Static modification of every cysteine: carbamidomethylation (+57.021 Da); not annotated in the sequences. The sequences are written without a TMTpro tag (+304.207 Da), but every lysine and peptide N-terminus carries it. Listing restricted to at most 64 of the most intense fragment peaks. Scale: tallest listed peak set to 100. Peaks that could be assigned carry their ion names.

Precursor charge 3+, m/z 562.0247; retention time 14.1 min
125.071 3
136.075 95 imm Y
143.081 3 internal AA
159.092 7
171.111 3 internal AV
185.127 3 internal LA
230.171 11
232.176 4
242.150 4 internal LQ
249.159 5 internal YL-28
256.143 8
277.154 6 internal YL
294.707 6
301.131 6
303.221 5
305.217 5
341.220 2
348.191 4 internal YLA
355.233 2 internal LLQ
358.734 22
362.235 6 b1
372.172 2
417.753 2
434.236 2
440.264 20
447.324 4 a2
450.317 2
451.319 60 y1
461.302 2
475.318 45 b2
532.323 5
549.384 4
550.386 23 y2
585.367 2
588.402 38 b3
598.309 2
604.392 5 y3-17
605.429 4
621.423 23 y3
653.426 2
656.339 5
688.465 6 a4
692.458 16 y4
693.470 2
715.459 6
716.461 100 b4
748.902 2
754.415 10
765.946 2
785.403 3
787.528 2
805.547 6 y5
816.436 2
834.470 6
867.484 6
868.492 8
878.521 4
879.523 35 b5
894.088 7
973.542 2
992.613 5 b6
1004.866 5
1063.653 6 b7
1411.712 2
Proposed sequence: GLLQYLAAVK
Conf.: very high
Modifications: only the fixed ones | Chemical formula: C67[13C]14H136N14[15N]4O19 | Precursor error: -3.4 ppm | Backbone bonds with an ion: 9 of 9 | Order taken from the database: none

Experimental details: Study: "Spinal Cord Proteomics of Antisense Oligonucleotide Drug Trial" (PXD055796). Derived from Homo sapiens. Sample conditions: run type: fraction series; material: spinal cord tissue; extract: high-pH reversed-phase peptide fraction; fraction: 54. Digest: trypsin. Instrument used: Orbitrap Astral. Fragmentation used: HCD.